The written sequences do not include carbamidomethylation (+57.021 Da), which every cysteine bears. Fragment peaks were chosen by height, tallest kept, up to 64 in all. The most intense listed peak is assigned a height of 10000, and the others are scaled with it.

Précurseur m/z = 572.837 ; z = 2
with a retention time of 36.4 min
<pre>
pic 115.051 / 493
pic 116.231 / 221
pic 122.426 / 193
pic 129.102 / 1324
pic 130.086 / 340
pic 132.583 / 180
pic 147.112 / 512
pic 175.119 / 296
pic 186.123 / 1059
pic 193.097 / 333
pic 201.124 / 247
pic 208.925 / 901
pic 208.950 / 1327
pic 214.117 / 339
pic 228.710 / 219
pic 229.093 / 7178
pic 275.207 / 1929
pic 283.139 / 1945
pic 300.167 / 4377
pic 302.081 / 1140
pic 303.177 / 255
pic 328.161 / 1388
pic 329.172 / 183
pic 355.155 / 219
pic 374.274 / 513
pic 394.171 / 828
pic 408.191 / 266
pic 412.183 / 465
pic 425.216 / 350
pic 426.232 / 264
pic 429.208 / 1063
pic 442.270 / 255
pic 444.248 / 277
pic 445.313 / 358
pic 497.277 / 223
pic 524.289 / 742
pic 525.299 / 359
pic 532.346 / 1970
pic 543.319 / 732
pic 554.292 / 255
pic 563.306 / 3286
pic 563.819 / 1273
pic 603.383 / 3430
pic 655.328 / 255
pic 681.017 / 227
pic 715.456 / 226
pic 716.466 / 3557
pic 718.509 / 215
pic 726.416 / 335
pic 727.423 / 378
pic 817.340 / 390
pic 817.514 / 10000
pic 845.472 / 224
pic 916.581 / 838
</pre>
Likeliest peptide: GGNVTLASAVKK
Assignment confidence: 99%
Runners-up: none
Mods: none | Chemical formula: C49H89N15O16 | Calculated monoisotopic mass: 1143.6612 Da | Backbone bonds with an ion: 10 of 11 | Protein: BMP family ABC transporter substrate-binding protein (BSQ49_11380, A0A3Q8CY96) | Location: 265-276 | Species: Liquorilactobacillus hordei
Interpreted peaks: 147.112 is y(1), 275.207 is y(2), 374.274 is y(3), 445.313 is y(4), 532.346 is y(5), 603.383 is y(6), 716.466 is y(7), 817.514 is y(8), 916.581 is y(9), 115.051 is b(2), 229.093 is b(3), 328.161 is b(4), 429.208 is b(5), 129.102 is y(1)-H2O, 130.086 is y(1)-NH3, 412.183 is b(5)-NH3, 300.167 is a(4), 186.123 is internal NV-CO, 201.124 is internal VT, 214.117 is internal NV

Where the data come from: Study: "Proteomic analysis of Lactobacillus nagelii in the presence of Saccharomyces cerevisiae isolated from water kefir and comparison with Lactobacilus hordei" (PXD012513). Cleaved with trypsin. Recorded with HCD fragmentation (instrument: Q Exactive HF).